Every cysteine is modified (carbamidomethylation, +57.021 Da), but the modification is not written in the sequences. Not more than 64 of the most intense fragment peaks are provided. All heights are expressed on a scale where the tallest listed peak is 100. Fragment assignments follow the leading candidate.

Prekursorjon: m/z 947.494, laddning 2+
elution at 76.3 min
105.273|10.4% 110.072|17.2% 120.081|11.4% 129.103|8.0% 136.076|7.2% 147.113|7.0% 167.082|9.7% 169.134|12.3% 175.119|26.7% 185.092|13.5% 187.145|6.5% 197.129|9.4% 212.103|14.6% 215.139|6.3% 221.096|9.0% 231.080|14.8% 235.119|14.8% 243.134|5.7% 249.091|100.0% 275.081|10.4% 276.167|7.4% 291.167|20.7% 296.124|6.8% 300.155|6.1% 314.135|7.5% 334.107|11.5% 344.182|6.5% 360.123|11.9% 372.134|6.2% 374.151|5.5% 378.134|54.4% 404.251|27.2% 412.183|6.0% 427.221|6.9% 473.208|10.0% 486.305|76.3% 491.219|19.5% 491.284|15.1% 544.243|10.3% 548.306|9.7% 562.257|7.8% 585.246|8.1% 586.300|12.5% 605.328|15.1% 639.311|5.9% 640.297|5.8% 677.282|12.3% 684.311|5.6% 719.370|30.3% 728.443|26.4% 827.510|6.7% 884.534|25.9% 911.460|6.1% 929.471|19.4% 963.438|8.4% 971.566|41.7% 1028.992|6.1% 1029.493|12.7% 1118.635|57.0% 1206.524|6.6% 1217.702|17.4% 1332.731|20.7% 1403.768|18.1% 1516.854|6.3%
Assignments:
y1+ +R 175.119
y2+ +T 276.167
y4+ +PL 486.305
y5+ +K[GG] 728.443
y6+ +V 827.510
y7+ +G 884.534
y8+ +S 971.566
y9+ +F 1118.635
y10+ +V 1217.702
y11+ +D 1332.731
y12+ +A 1403.768
y13+ +L 1516.854
b2+ +M[Oxidation]T 249.091
b3+ +E 378.134
b4+ +L 491.219
b5+ +A 562.257
b6+ +D 677.282
b2-CH4SO+ 185.092
b2-H2O+ 231.080
b3-CH4SO+ 314.135
b3-H2O+ 360.123
b4-CH4SO+ 427.221
b4-H2O+ 473.208
b5-H2O+ 544.243
a2+ 221.096
internal-LT-CO 187.145
internal-LT-H2O 197.129
internal-LT 215.139
internal-EL 243.134
internal-LAD 300.155
internal-TEL 344.182
Imm-F 120.081
Shortlist:
#1 M[Oxidation]TELADVFSGVK[GG]PLTR	almost certain, 99%
Theoretical neutral mass: 1892.9666 Da
Share of listed intensity explained: 65%
Bond coverage: 13 of 15
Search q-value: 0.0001
Protein: WASH complex subunit 5 (WASHC5, Q12768)
Position in protein: 450-465
Organism: Homo sapiens
Neutral mass: 1892.973 Da

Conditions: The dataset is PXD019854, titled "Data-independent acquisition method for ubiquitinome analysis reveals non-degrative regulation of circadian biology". Sample source (organism): Homo sapiens. Recorded for this sample: strain: U2OS; material: cells; treatment: MG132 (proteasome inhibitor); dose: 10 µM; time: 4 h; medium: DMEM with 10% fetal bovine serum; extract: diGly (K-ε-GG) antibody enrichment; fraction: pool P2. Proteolysis: trypsin. Data were collected with HCD fragmentation on Q Exactive.